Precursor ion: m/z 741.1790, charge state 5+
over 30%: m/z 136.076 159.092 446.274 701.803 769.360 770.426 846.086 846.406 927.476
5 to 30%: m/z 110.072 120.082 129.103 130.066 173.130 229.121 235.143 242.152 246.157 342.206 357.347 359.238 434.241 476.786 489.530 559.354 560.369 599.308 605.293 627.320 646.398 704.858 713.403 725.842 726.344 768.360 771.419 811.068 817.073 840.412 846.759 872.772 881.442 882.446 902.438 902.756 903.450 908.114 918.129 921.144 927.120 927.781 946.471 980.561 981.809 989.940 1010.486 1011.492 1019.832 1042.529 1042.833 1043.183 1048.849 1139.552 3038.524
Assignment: YVIHTVGPIWSGGNRGEDELLHNAYYNSLSLAR
Est. probability: 0.99
Alternative assignments: -
Elemental formula: C166H249N47O50 | Monoisotopic mass: 3700.8386 Da | Intensity explained: 45% | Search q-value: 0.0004 | Protein match: O-acetyl-ADP-ribose deacetylase (GFC01_14830, A0A6N7IUC8) | Protein positions: 82-114
What each peak is:
ion	m/z
y4	446.274
b7	770.426
y23^3+	846.086
immonium Y	136.076
immonium W	159.092
y15^2+	882.446
y24^3+	908.114
y5	559.354
b9	980.561
y22^3+	817.073
b24^3+	872.772
y6	646.398
b25^3+	927.120
immonium H	110.072
b17-18^2+	903.450
b6	713.403
y2	246.157
y3	359.238
b22^3+	811.068
y12^2+	704.858
y11-18^2+	627.320
b8^2+	434.241
a2	235.143
Another precursor seems to contribute: IDLQELYEETAR, 2+, precursor 740.37. Ions: b2 229.121, b3 342.206, b5 599.308, y5 605.293, y6 768.360, y7 881.442, y8 1010.486

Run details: The sample comes from Desulfofundulus sp. TPOSR. Cell pellets sonicated in Tris-HCl, reduced (DTT), denatured (urea), alkylated (acrylamide), protein aggregation capture on magnetic beads, trypsin digestion, C8 cleanup; nanoLC C18 50 min gradient, Orbitrap Exploris 480 MS/MS, label-free quantification. Digested with trypsin. Fragmentation by HCD; spectra measured on Orbitrap Exploris 480.